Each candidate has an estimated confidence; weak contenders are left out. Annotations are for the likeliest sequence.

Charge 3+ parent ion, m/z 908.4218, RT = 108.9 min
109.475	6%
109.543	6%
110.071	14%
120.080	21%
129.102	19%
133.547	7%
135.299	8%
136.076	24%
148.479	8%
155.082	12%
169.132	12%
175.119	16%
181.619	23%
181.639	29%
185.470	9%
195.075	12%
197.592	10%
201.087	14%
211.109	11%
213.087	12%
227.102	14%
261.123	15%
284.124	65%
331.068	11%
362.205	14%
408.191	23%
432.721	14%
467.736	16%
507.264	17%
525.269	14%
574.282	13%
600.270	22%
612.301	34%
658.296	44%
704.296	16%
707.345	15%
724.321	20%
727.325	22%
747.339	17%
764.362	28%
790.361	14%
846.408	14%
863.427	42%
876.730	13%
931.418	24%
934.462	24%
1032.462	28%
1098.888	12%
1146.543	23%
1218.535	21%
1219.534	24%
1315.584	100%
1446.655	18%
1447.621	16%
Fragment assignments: 362.21 is y4, 525.27 is y5, 612.30 is y6, 727.33 is y7, 931.42 is y9, 1032.46 is y10, 1218.54 is y12, 1315.58 is y13, 658.30 is y13 2+, 764.36 is b6, 863.43 is b7, 934.46 is b8, 129.10 is y1-H2O, 211.11 is b2-NH3, 600.27 is b5-NH3, 747.34 is b6-NH3, 846.41 is b7-NH3, 1146.54 is b10-H2O, 155.08 is PG internal, 201.09 is AE internal, 227.10 is EP internal, 261.12 is PY internal, 284.12 is PGE internal, 408.19 is PYF internal, 507.26 is PYFV internal, 707.35 is PYFVAE internal, 120.08 is F immonium, 136.08 is Y immonium, 1219.53 is y12 13C
Call: QVEPYFVAETIMPGETGFDSYGASK
Estimated confidence: high
PTMs: none
Chemical formula: C123H179N27O41S
Precursor error: -1.3 ppm
Explained intensity: 69%
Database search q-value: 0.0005

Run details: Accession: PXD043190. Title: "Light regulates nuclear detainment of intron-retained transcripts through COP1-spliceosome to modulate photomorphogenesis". The sample comes from Arabidopsis thaliana. Sample details: genotype: DCS3 overexpression (HA tag); treatment: immunoprecipitation bait DCS3 (HA tag). Cleavage enzyme: trypsin. Spectra were recorded on Orbitrap Fusion using HCD fragmentation.